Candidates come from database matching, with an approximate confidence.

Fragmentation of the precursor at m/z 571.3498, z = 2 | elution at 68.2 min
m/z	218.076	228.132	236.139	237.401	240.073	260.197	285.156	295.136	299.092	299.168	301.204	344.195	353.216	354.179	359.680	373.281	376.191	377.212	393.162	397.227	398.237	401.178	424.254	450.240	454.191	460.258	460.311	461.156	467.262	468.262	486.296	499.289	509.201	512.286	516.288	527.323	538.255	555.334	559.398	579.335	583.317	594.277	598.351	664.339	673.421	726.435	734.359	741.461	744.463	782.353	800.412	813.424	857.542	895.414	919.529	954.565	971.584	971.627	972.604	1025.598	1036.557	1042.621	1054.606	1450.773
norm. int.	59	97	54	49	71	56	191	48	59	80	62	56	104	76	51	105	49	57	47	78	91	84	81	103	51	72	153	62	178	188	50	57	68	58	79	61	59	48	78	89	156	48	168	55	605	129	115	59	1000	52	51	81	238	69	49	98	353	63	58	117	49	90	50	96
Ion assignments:
  260.197 y2
  373.281 y3
  460.311 y4
  673.421 y6
  744.463 y7
  857.542 y8
  971.584 y9
  486.296 y9 2+
  1042.621 y10
  285.156 b3
  398.237 b4
  583.317 b6
  954.565 y9-NH3
  1025.598 y10-NH3
  228.132 int(NL)
  299.168 int(ANL)
ID: VANLANVSILK
Match probability: 0.99
Not ruled out: none close
Modifications: none
Elemental formula: C51H92N14O15
Precursor mass error: -1.4 ppm
Source protein: GID complex subunit 8 (gid8, Q10446)
Protein positions: 189-199
Measured neutral mass: 1140.685 Da

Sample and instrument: The sample was prepared from Schizosaccharomyces pombe 927. Anti-cMyc immunoprecipitation from mitochondria (Mg2+), short SDS-PAGE migration, Coomassie staining, in-gel trypsin digestion; nanoElute C18 Aurora column 100 min gradient, timsTOF Pro PASEF DDA, m/z 100-1700. The sample: material: mitochondria; extract: anti-cMyc immunoprecipitate. Protease for the digest: trypsin. Data were collected on timsTOF Pro.